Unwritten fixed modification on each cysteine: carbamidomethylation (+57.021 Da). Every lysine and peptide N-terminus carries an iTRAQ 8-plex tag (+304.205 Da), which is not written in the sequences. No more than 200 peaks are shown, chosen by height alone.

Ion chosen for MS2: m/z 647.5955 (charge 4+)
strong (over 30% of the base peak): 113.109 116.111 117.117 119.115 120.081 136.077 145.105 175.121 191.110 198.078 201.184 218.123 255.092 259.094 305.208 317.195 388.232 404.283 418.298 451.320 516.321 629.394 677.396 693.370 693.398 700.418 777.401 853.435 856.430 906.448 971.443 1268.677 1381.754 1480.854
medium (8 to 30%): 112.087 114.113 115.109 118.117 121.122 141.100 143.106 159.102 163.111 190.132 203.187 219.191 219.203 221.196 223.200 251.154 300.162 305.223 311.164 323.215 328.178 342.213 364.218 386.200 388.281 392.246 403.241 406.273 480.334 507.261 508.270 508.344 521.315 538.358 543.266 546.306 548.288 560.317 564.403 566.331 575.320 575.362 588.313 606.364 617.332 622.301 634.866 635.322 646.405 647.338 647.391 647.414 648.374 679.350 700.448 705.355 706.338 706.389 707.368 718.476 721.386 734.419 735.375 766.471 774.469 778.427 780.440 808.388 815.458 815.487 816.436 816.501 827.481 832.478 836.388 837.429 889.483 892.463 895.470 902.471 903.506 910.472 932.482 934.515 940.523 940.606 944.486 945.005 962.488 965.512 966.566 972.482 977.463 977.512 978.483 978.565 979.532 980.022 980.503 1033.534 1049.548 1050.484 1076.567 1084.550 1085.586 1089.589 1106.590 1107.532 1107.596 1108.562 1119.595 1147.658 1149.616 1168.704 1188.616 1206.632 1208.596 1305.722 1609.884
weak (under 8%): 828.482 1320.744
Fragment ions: 175.12: y1 +R; 516.32: y4 +LLD; 629.39: y5 +L; 700.45: y6 +A; 815.46: y7 +D; 1206.63: y10 +VEY; 404.28: b1 +V; 836.39: b5; 1268.68: b6 +K; 1381.75: b7 +L; 1480.85: b8 +V; 1609.88: b9 +E; 944.49: b11++ +YD; 980.02: b12++ +A; 1149.62: b15++ +LLL; 386.20: y3-NH3; 342.21: y6-NH3++; 1188.62: y10-H2O; 112.09: immonium R-NH3; 136.08: immonium Y; 113.11: reporter; 114.11: reporter; 115.11: reporter; 116.11: reporter; 117.12: reporter; 118.12: reporter; 119.12: reporter; 121.12: reporter
Peptide: VSDDDKLVEYDALLLDR [very strong, 99%]
Modified residues: only the fixed ones
Chemical formula: C100[13C]14H187N27[15N]2O38
Share of listed intensity explained: 27%
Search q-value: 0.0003
Measured neutral mass: 2586.353 Da
Residues whose order the peaks leave open: S2-D5

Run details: Taxon: Arachis hypogaea. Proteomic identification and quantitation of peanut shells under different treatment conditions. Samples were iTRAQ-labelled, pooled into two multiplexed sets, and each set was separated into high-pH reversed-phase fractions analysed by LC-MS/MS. Conditions of this sample: run type: fraction series; material: shell; extract: high-pH reversed-phase peptide fraction; itraq channels: mixed treatment conditions. The peptides result from digestion with trypsin. Mass spectrometer: TripleTOF 5600.